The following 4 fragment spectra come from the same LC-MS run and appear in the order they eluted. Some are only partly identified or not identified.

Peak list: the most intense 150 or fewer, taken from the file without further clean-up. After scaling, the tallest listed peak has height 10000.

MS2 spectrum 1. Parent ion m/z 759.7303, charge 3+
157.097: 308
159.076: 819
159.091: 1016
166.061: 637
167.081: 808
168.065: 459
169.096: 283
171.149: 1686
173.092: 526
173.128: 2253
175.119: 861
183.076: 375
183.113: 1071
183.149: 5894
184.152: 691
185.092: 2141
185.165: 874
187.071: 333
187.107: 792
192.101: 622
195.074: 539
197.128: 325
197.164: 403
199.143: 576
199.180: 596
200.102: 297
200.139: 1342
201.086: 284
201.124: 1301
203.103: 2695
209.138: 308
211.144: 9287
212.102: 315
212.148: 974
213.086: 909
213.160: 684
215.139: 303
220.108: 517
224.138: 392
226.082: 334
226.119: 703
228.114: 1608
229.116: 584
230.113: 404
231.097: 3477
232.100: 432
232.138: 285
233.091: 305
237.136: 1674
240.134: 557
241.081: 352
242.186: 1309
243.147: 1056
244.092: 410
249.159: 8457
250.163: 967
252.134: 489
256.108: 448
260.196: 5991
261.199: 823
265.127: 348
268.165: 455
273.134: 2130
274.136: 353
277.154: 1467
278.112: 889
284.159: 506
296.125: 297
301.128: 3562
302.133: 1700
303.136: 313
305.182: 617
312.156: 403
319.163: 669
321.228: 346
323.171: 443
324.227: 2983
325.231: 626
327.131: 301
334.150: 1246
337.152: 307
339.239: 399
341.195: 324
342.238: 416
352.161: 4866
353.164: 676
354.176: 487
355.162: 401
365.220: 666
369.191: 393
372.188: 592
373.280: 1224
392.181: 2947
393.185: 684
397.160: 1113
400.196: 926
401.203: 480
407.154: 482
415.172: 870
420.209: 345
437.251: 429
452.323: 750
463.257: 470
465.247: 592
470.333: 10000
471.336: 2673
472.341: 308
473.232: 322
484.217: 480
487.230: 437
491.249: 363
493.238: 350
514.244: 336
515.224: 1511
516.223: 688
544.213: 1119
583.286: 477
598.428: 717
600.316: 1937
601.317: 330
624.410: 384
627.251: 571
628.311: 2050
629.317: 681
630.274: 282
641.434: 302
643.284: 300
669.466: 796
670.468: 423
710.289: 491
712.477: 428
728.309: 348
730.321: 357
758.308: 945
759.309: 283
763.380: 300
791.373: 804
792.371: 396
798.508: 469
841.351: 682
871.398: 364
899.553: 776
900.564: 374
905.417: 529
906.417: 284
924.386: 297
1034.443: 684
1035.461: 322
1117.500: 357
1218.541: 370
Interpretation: unknown

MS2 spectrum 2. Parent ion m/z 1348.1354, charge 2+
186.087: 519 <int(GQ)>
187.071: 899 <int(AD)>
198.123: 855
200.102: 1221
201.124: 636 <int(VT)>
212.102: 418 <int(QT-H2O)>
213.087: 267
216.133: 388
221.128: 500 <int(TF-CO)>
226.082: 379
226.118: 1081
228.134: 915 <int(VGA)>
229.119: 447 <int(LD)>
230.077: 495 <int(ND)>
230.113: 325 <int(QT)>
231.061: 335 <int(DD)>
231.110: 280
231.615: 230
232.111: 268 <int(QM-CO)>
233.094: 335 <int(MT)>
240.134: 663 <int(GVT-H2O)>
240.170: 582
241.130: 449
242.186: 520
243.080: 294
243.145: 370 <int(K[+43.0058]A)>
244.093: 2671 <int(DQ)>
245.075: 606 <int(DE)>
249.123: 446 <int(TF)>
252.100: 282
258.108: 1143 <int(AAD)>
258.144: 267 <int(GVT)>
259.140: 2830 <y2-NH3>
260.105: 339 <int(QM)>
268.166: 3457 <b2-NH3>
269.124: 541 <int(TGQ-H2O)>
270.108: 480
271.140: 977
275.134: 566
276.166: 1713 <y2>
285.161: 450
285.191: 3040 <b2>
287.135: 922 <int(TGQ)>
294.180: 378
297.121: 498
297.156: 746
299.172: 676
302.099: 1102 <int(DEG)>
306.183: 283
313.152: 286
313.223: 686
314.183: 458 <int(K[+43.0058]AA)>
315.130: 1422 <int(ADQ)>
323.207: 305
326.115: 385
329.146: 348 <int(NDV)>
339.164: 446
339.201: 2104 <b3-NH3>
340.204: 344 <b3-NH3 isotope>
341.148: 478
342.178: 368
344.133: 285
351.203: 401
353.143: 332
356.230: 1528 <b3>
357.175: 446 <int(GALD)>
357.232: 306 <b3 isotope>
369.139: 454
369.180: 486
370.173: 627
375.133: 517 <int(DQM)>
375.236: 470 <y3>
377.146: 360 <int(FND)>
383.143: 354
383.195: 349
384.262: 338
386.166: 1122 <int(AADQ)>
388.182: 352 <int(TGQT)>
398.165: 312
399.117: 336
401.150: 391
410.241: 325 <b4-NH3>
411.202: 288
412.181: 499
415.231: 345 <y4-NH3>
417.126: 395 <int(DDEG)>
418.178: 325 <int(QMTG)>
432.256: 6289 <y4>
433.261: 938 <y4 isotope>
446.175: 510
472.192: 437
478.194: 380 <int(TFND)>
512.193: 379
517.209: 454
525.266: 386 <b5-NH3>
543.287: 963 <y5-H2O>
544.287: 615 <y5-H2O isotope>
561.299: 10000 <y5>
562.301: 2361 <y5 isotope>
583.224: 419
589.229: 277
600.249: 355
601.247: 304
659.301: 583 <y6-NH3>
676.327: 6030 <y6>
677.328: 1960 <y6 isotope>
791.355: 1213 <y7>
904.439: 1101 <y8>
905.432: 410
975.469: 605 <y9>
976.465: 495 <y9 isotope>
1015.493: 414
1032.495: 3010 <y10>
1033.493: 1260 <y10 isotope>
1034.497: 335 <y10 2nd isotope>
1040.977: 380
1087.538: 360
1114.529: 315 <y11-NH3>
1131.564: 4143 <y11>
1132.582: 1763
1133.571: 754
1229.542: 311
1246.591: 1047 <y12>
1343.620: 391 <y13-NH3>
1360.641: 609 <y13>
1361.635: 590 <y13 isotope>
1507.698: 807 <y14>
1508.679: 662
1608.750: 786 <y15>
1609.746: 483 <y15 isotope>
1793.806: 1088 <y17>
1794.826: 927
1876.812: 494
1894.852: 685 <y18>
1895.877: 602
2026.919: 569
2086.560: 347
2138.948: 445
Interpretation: LK[+43.0058]AADQMTGQTFNDVGALDDEGVTR
Certainty: fairly high

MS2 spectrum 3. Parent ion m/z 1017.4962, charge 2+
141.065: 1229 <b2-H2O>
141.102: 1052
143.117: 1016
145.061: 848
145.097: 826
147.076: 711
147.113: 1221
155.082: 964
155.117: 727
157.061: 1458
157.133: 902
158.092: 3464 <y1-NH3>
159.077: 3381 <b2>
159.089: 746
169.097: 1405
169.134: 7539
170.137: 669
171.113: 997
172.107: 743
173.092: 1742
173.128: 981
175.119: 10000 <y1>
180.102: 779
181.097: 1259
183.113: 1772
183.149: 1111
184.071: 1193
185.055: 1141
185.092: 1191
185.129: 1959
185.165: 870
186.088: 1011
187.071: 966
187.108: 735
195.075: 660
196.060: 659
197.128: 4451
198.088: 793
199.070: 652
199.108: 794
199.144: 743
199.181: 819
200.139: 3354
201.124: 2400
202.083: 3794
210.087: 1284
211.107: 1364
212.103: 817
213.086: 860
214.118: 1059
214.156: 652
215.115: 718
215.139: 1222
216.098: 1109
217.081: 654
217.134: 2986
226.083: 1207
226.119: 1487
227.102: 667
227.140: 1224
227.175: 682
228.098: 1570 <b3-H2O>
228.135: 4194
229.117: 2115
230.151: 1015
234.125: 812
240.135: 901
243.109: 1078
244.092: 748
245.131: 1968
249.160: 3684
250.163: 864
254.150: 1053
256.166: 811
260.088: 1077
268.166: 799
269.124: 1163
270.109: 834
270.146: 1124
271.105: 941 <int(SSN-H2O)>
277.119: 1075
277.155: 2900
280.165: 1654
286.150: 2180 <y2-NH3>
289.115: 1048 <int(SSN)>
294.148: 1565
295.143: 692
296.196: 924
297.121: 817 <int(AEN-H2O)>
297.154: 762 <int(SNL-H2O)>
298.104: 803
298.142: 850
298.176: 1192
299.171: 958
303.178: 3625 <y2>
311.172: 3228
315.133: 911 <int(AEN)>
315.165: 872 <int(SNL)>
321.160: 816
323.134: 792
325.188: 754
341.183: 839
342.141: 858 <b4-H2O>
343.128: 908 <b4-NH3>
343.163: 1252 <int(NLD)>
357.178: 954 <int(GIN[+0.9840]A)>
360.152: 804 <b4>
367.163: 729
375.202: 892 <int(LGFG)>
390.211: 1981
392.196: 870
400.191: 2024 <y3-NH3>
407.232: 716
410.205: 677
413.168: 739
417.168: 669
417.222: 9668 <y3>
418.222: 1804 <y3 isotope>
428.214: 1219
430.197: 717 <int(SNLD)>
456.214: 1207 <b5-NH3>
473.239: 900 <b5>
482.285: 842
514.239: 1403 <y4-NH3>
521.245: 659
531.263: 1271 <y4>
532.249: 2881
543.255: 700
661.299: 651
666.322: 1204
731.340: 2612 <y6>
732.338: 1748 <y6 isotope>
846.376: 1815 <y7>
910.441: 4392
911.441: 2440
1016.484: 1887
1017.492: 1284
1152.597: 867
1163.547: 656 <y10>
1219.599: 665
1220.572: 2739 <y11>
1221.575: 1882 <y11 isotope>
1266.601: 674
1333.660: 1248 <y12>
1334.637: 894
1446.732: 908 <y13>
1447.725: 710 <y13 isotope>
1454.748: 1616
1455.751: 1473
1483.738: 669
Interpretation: ASSNLDLLGFGIN[+0.9840]AENNQR
Certainty: fairly high
Other contenders: ASSNLDLLGFGINAEN[+0.9840]NQR [very low]
The peaks do not settle the modification site.

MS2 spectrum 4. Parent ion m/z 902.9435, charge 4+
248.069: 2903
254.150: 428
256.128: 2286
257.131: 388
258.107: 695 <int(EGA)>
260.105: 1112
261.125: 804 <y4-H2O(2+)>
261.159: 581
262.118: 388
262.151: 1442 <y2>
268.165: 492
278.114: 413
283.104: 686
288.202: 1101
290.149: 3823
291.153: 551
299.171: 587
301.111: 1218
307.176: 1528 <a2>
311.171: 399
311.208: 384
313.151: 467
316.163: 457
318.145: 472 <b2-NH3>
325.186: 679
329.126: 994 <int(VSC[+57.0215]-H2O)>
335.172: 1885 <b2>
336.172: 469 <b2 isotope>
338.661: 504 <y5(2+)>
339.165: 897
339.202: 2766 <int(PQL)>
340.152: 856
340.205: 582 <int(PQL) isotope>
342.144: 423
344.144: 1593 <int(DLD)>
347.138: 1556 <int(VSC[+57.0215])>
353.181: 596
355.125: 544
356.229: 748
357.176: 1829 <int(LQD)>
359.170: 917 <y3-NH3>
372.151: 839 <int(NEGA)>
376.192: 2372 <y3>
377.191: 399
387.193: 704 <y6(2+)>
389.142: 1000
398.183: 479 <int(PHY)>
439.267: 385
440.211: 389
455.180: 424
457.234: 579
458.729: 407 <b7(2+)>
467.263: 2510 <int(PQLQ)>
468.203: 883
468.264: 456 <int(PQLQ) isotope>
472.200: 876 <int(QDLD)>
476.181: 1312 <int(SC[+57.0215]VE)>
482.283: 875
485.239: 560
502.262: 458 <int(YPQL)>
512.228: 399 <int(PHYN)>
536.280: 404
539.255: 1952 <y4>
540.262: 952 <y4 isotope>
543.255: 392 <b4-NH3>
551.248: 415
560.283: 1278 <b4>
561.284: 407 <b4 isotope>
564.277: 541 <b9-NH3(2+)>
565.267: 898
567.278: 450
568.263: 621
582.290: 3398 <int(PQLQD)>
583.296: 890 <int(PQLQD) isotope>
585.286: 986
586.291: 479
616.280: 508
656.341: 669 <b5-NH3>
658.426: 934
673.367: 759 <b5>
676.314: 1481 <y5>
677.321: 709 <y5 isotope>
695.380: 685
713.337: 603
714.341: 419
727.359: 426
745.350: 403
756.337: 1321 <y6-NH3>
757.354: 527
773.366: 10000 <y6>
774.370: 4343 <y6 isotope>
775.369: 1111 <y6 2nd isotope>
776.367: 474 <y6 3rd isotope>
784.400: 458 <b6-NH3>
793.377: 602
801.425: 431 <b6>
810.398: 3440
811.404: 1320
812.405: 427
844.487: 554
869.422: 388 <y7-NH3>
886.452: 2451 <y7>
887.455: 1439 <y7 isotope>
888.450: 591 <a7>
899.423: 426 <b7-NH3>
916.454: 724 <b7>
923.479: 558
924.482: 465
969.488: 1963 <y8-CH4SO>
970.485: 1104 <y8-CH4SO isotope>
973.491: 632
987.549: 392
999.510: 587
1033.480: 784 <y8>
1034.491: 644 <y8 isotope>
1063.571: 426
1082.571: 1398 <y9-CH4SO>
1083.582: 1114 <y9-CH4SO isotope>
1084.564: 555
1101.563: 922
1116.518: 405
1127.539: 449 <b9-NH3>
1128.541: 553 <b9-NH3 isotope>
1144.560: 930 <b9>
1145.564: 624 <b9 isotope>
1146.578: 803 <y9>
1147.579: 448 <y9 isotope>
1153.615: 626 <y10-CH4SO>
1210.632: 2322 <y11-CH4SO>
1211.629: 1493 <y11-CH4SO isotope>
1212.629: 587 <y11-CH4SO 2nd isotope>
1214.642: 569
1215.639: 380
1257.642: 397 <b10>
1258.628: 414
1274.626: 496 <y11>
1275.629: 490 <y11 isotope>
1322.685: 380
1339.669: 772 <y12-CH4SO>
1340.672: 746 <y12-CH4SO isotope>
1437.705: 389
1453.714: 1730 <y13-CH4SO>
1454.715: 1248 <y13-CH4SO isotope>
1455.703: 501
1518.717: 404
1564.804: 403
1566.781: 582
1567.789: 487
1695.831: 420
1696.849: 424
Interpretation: [+43.0058]-KYPQLQDLDLFVSC[+57.0215]VEINEGALM[+15.9949]LPHYNSR
Certainty: medium
Other contenders: K[+43.0058]YPQLQDLDLFVSC[+57.0215]VEINEGALM[+15.9949]LPHYNSR [very low]
The peaks do not settle the modification site.

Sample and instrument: The protein sample was treated with trypsin for digestion. Peptides were fragmented with HCD.